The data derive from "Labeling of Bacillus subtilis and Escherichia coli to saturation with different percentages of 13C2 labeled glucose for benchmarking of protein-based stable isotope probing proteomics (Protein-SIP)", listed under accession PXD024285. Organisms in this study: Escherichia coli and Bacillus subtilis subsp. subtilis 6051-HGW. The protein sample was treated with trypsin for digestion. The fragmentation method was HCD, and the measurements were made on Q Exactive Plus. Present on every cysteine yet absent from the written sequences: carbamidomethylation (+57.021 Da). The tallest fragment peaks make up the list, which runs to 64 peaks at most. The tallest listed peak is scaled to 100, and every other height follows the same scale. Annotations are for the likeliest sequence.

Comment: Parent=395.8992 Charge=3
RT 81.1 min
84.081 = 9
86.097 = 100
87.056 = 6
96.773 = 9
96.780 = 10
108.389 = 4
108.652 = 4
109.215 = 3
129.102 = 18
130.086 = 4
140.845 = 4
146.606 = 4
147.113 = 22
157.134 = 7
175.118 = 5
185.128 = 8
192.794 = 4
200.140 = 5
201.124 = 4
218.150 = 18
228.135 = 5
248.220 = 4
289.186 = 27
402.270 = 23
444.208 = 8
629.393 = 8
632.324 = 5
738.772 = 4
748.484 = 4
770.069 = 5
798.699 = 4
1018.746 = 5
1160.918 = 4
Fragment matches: L/I immonium at 86.097, y3 at 289.186, y4 at 402.270, y1 at 147.113, y1-18 at 129.102, y2 at 218.150, K-17 immonium at 84.081, y6 at 629.393, b2 at 185.128, b5 at 444.208, a2 at 157.134, N immonium at 87.056, internal LN at 228.135, y2-18 at 200.140, y1-17 at 130.086, y2-17 at 201.124
Leading candidate: LADSGLNIIAAK - confident
Modified residues: none; Calculated mass: 1184.6765 Da; Error: -0.6 ppm; Bonds covered: 7 of 11; Organism: Escherichia coli; Measured neutral mass: 1184.676 Da; Stretches of unproven order: L1-A2, D3-G5, N7-I8